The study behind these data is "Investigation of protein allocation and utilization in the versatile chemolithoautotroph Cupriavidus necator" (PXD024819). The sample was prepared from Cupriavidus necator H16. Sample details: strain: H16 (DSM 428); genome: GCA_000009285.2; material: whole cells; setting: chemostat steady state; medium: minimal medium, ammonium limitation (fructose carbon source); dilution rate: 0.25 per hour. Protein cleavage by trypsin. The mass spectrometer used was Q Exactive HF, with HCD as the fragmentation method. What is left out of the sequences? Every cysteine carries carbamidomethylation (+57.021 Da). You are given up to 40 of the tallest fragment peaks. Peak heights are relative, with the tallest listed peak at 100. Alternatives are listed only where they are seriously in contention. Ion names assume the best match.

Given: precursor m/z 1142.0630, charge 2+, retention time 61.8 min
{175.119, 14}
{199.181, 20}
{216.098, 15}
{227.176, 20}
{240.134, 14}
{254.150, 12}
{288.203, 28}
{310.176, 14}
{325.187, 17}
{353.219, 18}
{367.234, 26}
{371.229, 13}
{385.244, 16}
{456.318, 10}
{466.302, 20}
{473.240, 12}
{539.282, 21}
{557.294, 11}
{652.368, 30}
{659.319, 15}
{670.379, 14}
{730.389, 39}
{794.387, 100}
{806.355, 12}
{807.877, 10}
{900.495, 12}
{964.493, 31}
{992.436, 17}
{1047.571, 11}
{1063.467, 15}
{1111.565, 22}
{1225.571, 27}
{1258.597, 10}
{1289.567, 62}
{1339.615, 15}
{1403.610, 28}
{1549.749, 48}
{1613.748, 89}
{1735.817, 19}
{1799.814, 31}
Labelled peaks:
m/z 310.18: y2
m/z 473.24: y3
m/z 659.32: y4
m/z 806.36: y5
m/z 992.44: y6
m/z 1063.47: y7
m/z 1289.57: y9
m/z 1403.61: y10
m/z 1613.75: y12
m/z 1799.81: y14
m/z 227.18: b2
m/z 385.24: b4
m/z 670.38: b7
m/z 1225.57: y9-CH4SO
m/z 1339.62: y10-CH4SO
m/z 1549.75: y12-CH4SO
m/z 1735.82: y14-CH4SO
m/z 367.23: b4-H2O
m/z 466.30: b5-H2O
m/z 652.37: b7-H2O
m/z 199.18: a2
m/z 325.19: int. PIN
m/z 371.23: int. LGTV
Top candidate: LLGTVGEPINPEAWM(ox)WYYK
Assignment confidence: 99%
Molecular formula: C109H155N23O29S | Intensity explained: 61% | Backbone bonds with an ion: 12 of 18 | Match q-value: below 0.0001 | Precursor neutral mass: 2282.111 Da